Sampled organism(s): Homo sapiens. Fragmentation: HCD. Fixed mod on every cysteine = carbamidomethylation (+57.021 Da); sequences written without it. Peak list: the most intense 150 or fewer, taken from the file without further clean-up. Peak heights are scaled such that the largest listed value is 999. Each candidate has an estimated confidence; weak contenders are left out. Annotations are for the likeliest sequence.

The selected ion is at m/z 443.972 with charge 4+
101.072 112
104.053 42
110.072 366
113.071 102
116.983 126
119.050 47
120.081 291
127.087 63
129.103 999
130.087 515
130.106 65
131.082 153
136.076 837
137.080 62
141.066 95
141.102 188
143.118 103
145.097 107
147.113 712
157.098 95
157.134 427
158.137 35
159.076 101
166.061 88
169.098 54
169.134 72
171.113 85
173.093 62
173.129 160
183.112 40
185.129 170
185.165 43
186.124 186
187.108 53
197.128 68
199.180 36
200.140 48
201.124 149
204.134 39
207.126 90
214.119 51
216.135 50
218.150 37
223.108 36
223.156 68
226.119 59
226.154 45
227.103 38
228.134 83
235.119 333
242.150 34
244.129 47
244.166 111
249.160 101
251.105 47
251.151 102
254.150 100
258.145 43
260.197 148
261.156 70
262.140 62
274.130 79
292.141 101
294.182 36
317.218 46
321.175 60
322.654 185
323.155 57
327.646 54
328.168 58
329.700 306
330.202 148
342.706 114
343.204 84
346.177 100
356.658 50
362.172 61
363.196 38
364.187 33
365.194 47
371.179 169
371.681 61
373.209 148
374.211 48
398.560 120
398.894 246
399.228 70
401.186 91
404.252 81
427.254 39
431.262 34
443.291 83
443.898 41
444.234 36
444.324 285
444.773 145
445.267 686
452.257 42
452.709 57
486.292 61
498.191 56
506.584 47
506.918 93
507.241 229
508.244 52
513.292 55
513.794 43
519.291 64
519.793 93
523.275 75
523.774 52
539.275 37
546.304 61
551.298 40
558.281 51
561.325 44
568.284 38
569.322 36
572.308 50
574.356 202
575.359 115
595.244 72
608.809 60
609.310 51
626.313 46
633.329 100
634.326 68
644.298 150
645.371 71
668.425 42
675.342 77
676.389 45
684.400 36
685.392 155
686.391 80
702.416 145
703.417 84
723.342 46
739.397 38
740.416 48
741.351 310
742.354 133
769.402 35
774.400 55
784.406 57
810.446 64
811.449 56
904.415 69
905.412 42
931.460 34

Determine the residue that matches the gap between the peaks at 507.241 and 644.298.
The match is histidine (H): gap 137.057, residue mass 137.059.

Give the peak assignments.
147.113 (y1 +K), 262.140 (y2 +D), 507.241 (y5 +GST), 644.298 (y6 +H), 322.654 (y6(2+)), 741.351 (y7 +P), 371.179 (y7(2+)), 904.415 (y8 +Y), 452.709 (y8(2+)), 506.584 (y13(3+)), 159.076 (b2 +TG), 129.103 (y1-H2O), 130.087 (y1-NH3), 244.129 (y2-H2O), 173.093 (y3-H2O(2+)), 723.342 (y7-H2O), 362.172 (y7-H2O(2+)), 141.066 (b2-H2O), 131.082 (a2), 228.134 (a3), 292.141 (internal-GPH), 346.177 (internal-LYS-H2O), 364.187 (internal-LYS), 595.244 (internal-PHGSTD), 110.072 (imm(H)), 136.076 (imm(Y)), 130.106 (y1-H2O M+1), 137.080 (imm(Y) M+1), 323.155 (y6(2+) M+1), 371.681 (y7(2+) M+1), 508.244 (y5 M+1), 742.354 (y7 M+1), 905.412 (y8 M+1)

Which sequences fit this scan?
TGPHLYSIYPHGSTDK
Conf.: 99%
Could also be: none found

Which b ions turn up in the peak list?
b2.

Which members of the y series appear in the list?
y1, y2, y5, y6, y7, y8 and y13.